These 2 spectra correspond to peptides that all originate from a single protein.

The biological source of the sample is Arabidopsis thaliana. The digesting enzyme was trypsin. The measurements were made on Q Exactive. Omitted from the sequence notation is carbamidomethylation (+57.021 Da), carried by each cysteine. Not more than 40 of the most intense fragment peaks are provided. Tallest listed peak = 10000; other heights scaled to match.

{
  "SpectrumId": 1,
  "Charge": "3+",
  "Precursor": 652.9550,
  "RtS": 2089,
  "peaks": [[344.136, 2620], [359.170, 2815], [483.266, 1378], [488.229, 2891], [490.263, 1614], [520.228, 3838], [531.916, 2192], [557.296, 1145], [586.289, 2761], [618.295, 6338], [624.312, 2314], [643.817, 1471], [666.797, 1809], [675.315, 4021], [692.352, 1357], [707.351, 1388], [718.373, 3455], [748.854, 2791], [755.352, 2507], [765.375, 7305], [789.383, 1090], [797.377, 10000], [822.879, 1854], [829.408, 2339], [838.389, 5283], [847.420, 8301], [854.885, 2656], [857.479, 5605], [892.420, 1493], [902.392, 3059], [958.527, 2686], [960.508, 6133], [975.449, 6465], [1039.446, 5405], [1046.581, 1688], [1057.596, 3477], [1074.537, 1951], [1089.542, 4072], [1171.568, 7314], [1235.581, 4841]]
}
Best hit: M(+15.99)TDPFNPVHM(+15.99)MSFSGAR (0.90) or M(+15.99)TDPFNPVHMM(+15.99)SFSGAR (0.10)
These differ only in where the modification sits.
Explained peaks for the first candidate:
797.38: y14++
1171.57: y11-CH4SO+
765.38: y14-CH4SO++
975.45: y9-CH4SO+
618.30: y11++
1039.45: y9+
838.39: y8-CH4SO+
1235.58: y11+
675.32: y12++
520.23: y9++
902.39: y8+
488.23: y9-CH4SO++
748.85: y13++
586.29: y11-CH4SO++
854.89: y15++
755.35: y7+
624.31: y6+
531.92: y14+++
666.80: y12-NH3++
692.35: PFNPVH internal

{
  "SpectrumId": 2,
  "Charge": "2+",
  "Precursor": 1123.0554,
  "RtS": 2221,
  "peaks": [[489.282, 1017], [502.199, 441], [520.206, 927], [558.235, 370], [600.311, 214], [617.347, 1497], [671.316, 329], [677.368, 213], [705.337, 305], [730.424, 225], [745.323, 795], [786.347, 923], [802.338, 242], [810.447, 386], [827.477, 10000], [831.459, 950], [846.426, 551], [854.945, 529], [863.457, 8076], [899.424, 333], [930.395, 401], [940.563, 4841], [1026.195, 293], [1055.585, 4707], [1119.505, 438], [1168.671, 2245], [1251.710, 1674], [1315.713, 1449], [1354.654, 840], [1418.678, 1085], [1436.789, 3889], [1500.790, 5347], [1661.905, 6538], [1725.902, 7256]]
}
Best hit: GLM(+15.99)SDPQGQM(+15.99)IDLPIQSNLR (0.99)
Explained peaks:
827.48: y7+
863.46: y15++
1725.90: y15+
1661.91: y15-CH4SO+
1500.79: y13+
940.56: y8+
1055.59: y9+
1436.79: y13-CH4SO+
1168.67: y10+
1251.71: y11-CH4SO+
617.35: y5+
1315.71: y11+
489.28: y4+
831.46: y15-CH4SO++
520.21: b5+
745.32: b7+
854.95: y15-NH3++
502.20: b5-H2O+
930.40: b9+
810.45: y7-NH3+
558.24: PQGQM(+15.99) internal
802.34: b8+
730.42: y6+
600.31: y5-NH3+

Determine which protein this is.
DNA-directed RNA polymerase subunit beta'' (rpoC2, P56764).

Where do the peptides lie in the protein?
MTDPFNPVHMMSFSGAR (121-137), GLMSDPQGQMIDLPIQSNLR (151-170).

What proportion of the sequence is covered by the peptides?
Coverage 3% (37/1376 residues).